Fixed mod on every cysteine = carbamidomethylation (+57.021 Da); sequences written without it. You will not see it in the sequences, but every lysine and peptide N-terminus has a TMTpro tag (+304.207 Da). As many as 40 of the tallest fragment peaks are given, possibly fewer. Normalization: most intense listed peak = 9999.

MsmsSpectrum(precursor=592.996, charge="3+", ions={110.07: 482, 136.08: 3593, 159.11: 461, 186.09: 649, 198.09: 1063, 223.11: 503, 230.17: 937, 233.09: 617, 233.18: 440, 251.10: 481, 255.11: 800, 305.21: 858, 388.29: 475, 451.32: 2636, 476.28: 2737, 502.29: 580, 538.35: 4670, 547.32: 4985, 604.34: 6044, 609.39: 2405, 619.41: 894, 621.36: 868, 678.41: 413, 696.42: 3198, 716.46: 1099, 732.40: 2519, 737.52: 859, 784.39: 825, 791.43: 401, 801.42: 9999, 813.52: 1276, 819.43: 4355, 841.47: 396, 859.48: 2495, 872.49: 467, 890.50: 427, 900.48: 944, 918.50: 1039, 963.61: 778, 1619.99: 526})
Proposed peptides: {"GNAGQSVYSASK": "99%"}
PTMs: only the fixed ones | Formula: C64[13C]14H127N17[15N]4O25 | Theoretical neutral mass: 1775.9663 Da | Intensity explained: 81% | Backbone bonds with an ion: 10 of 11 | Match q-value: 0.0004 | Protein: 3-ketoacyl-[acyl-carrier-protein] reductase beta subunit (CBR4, A0A9F2QXH3) | Species: Python bivittatus | Neutral mass: 1775.966 Da | Order not fixed by the main ion series: G1-N2
Labelled peaks:
* 136.08 = Imm-Y
* 186.09 = int. NA
* 223.11 = int. YS-28
* 233.09 = int. YS-18
* 251.10 = int. YS
* 305.21 = whole tag
* 451.32 = y1
* 476.28 = b2
* 538.35 = y2
* 547.32 = b3
* 604.34 = b4
* 609.39 = y3
* 678.41 = y4-18
* 696.42 = y4
* 732.40 = b5
* 791.43 = a6
* 801.42 = b6-18
* 819.43 = b6
* 841.47 = y5-18
* 859.48 = y5
* 890.50 = a7
* 900.48 = b7-18
* 918.50 = b7

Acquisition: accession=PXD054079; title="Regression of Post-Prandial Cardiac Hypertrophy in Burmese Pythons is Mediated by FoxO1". Sample: Python bivittatus. Conditions of this sample: material: heart ventricle tissue; mixed: pooled feeding timepoints (TMT multiplex). The proteins underwent trypsin digestion. Recorded on Q Exactive HF-X. Processing: isotope clusters collapsed and converted to charge 1; other peaks left as measured.